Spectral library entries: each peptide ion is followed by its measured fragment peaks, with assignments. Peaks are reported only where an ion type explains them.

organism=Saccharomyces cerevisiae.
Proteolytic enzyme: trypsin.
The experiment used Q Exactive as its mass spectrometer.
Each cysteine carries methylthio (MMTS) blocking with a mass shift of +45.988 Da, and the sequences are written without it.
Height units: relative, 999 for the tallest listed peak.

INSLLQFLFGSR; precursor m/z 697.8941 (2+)
[120.080,344] <imm(F)>; [175.118,167] <y1>; [183.112,162] <SL-H2O internal>; [201.123,197] <SL internal>; [211.106,109] <b2-NH3>
[228.133,570] <b2>; [297.154,536] <b3-H2O>; [315.165,609] <b3>; [319.171,125] <y3>; [428.251,141] <b4>
[466.241,164] <y4>; [579.321,422] <y5>; [726.389,632] <y6>; [854.449,999] <y7>; [967.535,830] <y8>
[1080.608,158] <y9>; [1167.654,594] <y10>
Probability: 99%

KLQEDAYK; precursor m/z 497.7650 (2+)
[84.045,101] <imm(E-H2O)>; [84.081,999] <imm(K-NH3)>; [86.097,491] <imm(L/I)>; [101.071,35] <imm(Q)>; [101.107,56] <a1>
[102.055,34] <imm(E)>; [129.102,838] <y1-H2O>; [130.086,299] <y1-NH3>; [136.075,259] <imm(Y)>; [147.112,360] <y1>
[310.175,47] <y2>; [381.213,58] <y3>; [489.251,53] <parent-NH3 2+>; [614.311,45] <b5>; [685.344,41] <b6>
[753.339,155] <y6>; [866.426,209] <y7>
Probability: 99%

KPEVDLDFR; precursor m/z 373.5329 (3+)
[84.045,66] <imm(E-H2O)>; [84.081,139] <imm(K-NH3)>; [86.097,999] <imm(L/I)>; [88.040,84] <imm(D)>; [120.081,222] <imm(F)>
[175.118,141] <y1>; [322.186,291] <y2>; [437.209,127] <y3>; [569.293,126] <b5>
Probability: 99%